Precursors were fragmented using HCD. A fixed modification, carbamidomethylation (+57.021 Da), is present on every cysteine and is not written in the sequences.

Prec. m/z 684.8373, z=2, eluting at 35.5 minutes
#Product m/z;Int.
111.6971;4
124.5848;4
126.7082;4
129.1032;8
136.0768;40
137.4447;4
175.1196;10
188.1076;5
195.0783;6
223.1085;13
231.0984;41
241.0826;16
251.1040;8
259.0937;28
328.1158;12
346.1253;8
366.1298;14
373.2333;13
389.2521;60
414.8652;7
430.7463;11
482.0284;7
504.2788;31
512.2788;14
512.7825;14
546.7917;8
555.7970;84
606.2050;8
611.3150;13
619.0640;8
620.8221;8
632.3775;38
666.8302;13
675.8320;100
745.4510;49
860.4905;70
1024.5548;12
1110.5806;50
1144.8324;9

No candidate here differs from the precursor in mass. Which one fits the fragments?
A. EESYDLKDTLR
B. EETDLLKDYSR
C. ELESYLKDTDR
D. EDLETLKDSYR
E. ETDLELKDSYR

The answer is A. The matched b and y ions number 12 for A, 4 for B, 1 for C, 1 for D and 4 for E.

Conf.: 0.99
Peak identities: 136.0768 [immonium Y]; 175.1196 [y1+]; 223.1085 [int(SY-CO)]; 231.0984 [a2+]; 241.0826 [b2-H2O+]; 251.1040 [int(SY)]; 259.0937 [b2+]; 328.1158 [b3-H2O+]; 346.1253 [b3+]; 366.1298 [int(SYD)]; 373.2333 [y6++]; 389.2521 [y3+]; 430.7463 [y7++]; 504.2788 [y4+]; 512.2788 [y8++]; 512.7825 [y8++ isotope]; 546.7917 [y9-H2O++]; 555.7970 [y9++]; 606.2050 [b5-H2O+]; 611.3150 [y10-H2O++]; 632.3775 [y5+]; 675.8320 [precursor-H2O++]; 860.4905 [y7+]; 1110.5806 [y9+]